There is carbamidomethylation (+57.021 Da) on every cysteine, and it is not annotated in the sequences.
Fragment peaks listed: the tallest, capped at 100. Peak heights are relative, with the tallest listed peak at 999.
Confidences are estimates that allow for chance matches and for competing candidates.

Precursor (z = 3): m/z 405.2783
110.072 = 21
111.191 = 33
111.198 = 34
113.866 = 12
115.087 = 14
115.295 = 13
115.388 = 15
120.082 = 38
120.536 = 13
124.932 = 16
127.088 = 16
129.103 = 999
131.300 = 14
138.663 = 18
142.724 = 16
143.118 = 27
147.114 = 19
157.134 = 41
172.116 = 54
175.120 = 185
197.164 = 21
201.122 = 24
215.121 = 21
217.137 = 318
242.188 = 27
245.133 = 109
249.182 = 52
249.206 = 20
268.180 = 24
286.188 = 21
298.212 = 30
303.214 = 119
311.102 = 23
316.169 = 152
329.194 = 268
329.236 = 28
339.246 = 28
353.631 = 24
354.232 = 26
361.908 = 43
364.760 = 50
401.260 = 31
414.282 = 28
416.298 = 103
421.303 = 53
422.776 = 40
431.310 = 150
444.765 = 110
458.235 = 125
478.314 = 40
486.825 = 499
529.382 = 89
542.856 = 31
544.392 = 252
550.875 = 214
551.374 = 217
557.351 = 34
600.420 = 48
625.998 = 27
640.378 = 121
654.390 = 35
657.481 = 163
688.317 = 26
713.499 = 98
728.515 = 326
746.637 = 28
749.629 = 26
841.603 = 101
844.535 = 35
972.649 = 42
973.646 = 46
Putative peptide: LKMLALLKRK - 0.99
Modifications: none; Molecular formula: C56H108N16O11S; Intensity explained: 59%; Cleavages seen: 9 of 9; Residues whose order the peaks leave open: none
Fragment matches:
* 129.103 = y1-H2O
* 147.114 = y1
* 242.188 = b2
* 286.188 = y2-NH3
* 298.212 = int LAL
* 303.214 = y2
* 316.169 = int MLA
* 329.236 = y5++
* 364.760 = y6++
* 414.282 = y3-NH3
* 421.303 = y7++
* 431.310 = y3
* 478.314 = y8-NH3++
* 486.825 = y8++
* 544.392 = y4
* 550.875 = y9++
* 551.374 = y9++ 13C
* 557.351 = b5
* 657.481 = y5
* 728.515 = y6
* 841.603 = y7
* 972.649 = y8
* 973.646 = y8 13C

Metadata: The sample was sourced from Homo sapiens. The protein sample was treated with trypsin for digestion. The data were collected using HCD fragmentation.